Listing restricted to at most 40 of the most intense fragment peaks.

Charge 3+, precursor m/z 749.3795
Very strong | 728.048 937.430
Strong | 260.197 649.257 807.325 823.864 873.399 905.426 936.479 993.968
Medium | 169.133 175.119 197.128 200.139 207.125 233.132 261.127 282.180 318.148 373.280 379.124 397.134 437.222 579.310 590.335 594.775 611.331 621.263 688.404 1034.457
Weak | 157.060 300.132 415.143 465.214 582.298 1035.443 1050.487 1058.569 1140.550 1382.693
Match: [Gln->pyro-Glu]-QESSPHGTPQRPVDM[Oxidation]VQLLK
Match probability: 0.90
Chemical formula: C96H156N28O32S
Calculated monoisotopic mass: 2245.1161 Da
Intensity explained: 57%
Cleavages seen: 8 of 19
Species: Mus musculus
Precursor neutral mass: 2245.117 Da
Stretches of unproven order: Q1-S4, P5-H6, G7-T8, P9-R11, P12-M15, L19-K20
Peak labels: 169.13 (internal-PV-CO) | 197.13 (internal-PV) | 260.20 (y2) | 373.28 (y3) | 397.13 (b4-H2O) | 415.14 (b4) | 594.78 (b11^2) | 621.26 (a6) | 649.26 (b6) | 728.05 (p-CH4SO^3) | 807.33 (b8) | 823.86 (b15^2) | 873.40 (b16^2) | 937.43 (b17^2) | 993.97 (b18^2)

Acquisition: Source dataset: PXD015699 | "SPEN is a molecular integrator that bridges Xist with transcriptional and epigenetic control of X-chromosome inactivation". The sample derives from Mus musculus. The digestion used trypsin. The spectra come from Q Exactive HF-X, and fragmentation was by HCD.